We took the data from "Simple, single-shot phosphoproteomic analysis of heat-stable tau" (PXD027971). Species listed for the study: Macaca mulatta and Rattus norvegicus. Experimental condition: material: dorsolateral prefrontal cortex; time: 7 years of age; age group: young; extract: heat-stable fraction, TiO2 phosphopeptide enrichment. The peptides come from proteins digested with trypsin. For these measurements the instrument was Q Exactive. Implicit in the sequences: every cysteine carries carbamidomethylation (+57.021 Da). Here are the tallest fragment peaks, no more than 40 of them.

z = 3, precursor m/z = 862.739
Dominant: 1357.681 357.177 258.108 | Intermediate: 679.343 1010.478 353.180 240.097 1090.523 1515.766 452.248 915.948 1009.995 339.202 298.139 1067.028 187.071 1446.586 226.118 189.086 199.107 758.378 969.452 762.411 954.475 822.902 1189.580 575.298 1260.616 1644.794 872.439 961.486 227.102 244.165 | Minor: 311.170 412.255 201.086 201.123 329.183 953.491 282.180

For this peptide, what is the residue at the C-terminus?
Lysine (K).

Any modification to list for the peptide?
Yes, it has phosphorylation on S3.

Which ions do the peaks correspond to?
575.298 -> y5; 961.486 -> y8; 1090.523 -> y9; 1189.580 -> y10; 1260.616 -> y11; 1357.681 -> y12; 679.343 -> y12²⁺; 1515.766 -> y14; 758.378 -> y14²⁺; 1644.794 -> y15; 822.902 -> y15²⁺; 872.439 -> y16²⁺; 915.948 -> y17²⁺; 1009.995 -> y19²⁺; 189.086 -> b2; 258.108 -> b3-H3PO4; 357.177 -> b4-H3PO4; 187.071 -> internal-GE; 339.202 -> internal-APAV

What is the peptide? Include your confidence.
#1 TSS[Phospho]VLGMSVESAPAVEEEKGEELK (prob. 90%)

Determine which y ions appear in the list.
y5, y8, y9, y10, y11, y12, y14, y15, y16, y17 and y19.